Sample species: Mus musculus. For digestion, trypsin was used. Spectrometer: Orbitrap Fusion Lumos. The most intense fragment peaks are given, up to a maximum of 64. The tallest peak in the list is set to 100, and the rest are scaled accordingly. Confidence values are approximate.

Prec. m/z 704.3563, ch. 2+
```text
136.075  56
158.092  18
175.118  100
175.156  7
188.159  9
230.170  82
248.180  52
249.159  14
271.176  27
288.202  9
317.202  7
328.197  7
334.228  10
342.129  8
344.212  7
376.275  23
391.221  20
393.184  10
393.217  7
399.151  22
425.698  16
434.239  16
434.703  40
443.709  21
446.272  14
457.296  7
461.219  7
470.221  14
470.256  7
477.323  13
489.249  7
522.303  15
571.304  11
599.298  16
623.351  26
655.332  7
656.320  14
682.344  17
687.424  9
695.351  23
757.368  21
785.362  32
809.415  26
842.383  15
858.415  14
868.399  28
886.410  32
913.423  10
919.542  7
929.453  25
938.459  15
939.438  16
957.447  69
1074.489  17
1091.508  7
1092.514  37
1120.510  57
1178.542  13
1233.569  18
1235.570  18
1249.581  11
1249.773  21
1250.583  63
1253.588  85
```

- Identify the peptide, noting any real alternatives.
  (+229.16)-SH(+15.99)EGETAYIR
Match probability: 0.90
Competing matches: nothing close

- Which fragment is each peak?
  175.118 is y1 +R, 288.202 is y2 +I, 522.303 is y4 +AY, 623.351 is y5 +T, 809.415 is y7 +GE, 938.459 is y8 +E, 1091.508 is y9 +H(+15.99), 317.202 is b1 +(+229.16)-S, 470.256 is b2 +H(+15.99), 599.298 is b3 +E, 656.320 is b4 +G, 785.362 is b5 +E, 393.184 is b5 2+, 886.410 is b6 +T, 443.709 is b6 2+, 957.447 is b7 +A, 1120.510 is b8 +Y, 158.092 is y1-NH3, 271.176 is y2-NH3, 434.239 is y3-NH3, 461.219 is y8-NH3 2+, 1074.489 is y9-NH3, 868.399 is b6-H2O, 434.703 is b6-H2O 2+, 939.438 is b7-H2O, 470.221 is b7-H2O 2+, 571.304 is a3, 757.368 is a5, 858.415 is a6, 929.453 is a7, 1092.514 is a8, 695.351 is precursor-H2O 2+, 136.075 is imm(Y), 230.170 is whole tag